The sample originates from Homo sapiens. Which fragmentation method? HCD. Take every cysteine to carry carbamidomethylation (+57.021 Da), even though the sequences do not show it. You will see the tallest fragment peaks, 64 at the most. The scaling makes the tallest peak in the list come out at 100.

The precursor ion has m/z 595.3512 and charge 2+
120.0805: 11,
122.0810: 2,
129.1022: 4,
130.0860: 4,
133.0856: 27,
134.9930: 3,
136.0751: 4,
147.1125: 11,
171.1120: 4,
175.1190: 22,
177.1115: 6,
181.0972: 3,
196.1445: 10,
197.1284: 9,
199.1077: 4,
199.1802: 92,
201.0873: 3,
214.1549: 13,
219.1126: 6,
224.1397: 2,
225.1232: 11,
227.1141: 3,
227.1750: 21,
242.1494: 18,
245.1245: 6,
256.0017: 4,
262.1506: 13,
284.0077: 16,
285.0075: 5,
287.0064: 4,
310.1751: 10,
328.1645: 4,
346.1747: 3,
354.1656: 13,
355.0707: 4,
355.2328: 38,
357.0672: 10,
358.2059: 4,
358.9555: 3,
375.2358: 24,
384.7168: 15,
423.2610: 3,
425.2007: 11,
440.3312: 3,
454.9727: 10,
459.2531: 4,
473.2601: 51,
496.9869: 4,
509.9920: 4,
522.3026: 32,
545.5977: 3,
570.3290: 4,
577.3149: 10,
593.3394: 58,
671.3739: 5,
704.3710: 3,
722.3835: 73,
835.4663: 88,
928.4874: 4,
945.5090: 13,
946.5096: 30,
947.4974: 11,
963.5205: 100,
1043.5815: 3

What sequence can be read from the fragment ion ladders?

With m/z 595.3512 and charge 2+, the precursor has a neutral mass of 1188.688 Da.

y fragments, read from the C-terminus, starting with one water and one proton (19.018):
y1 175.1190: +156.1012 = R
y2 262.1506: +87.0316 = S
y3 375.2358: +113.0852 = L/I
y4 522.3026: +147.0668 = F
y5 593.3394: +71.0368 = A
y6 722.3835: +129.0441 = E
y7 835.4663: +113.0828 = L/I
y8 963.5205: +128.0542 = Q
Difference between MH+ and the last y ion: 226.17 = perhaps L/I + L/I

Here is the b series, read from the N-terminus and starting from a proton (1.007):
b2 227.1750: +226.1677 = perhaps L/I + L/I
b3 355.2328: +128.0578 = Q

Putting the steps together: [226.1677]QLEAFLSR. This is not a full sequence. L stands for leucine or isoleucine, which have the same mass.

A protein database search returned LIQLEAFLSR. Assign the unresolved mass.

Gap 226.1677 -> LI (226.168)
Whole peptide: calculated 1188.687 Da, measured 1188.688.

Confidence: very strong, 99%
Identified fragments:
imm F 120.0805
y1 175.1190
a2 199.1802
internal EA 201.0873
internal IQ-CO 214.1549
internal AF 219.1126
b2 227.1750
internal IQ 242.1494
y2-NH3 245.1245
y2 262.1506
b3 355.2328
y3-NH3 358.2059
y3 375.2358
y8-H2O++ 473.2601
y4 522.3026
y5 593.3394
y6-H2O 704.3710
y6 722.3835
y7 835.4663
y8-H2O 945.5090
y8 963.5205